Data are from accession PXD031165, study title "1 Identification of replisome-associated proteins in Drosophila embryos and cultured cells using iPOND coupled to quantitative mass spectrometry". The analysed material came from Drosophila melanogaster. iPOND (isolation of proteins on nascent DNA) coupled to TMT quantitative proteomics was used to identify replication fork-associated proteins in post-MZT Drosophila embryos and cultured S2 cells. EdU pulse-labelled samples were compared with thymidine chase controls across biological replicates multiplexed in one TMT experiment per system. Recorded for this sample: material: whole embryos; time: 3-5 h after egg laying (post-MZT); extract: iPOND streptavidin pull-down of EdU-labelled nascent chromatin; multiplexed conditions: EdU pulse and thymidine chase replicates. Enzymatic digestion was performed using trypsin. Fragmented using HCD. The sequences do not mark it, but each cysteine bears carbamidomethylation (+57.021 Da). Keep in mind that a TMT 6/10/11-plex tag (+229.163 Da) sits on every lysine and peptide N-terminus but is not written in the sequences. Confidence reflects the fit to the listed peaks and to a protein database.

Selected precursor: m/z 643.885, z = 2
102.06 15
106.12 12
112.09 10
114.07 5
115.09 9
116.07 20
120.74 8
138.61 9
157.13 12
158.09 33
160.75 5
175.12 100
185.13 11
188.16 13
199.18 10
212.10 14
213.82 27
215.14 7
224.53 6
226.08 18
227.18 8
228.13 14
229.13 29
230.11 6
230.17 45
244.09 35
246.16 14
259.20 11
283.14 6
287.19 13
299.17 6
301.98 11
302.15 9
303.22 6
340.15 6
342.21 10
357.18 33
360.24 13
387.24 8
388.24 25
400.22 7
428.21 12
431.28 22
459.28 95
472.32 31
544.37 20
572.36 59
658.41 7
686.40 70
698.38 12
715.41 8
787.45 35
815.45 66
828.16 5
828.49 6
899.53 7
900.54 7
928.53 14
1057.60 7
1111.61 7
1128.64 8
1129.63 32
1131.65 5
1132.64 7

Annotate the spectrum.
175.12 y1 +R, 246.16 y2 +A, 472.32 y4 +LI, 715.41 y6 +NE, 828.49 y7 +I, 899.53 y8 +A, 287.19 b1 +G, 388.24 b2 +T, 459.28 b3 +A, 572.36 b4 +I, 686.40 b5 +N, 815.45 b6 +E, 928.53 b7 +L, 158.09 y1-NH3, 229.13 y2-NH3, 342.21 y3-NH3, 698.38 y6-NH3, 259.20 a1, 360.24 a2, 431.28 a3, 544.37 a4, 658.41 a5, 787.45 a6, 900.54 a7, 157.13 int. AI-CO, 185.13 int. AI, 199.18 int. LI-CO, 226.08 int. NE-H2O, 227.18 int. LI, 228.13 int. IN, 244.09 int. NE, 299.17 int. AIN, 357.18 int. INE, 400.22 int. TAIN, 428.21 int. AINE, 102.06 immonium E, 112.09 immonium R-NH3, 230.17 cleaved tag

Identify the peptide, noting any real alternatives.
1. GTAINELIAR: very strong, 99%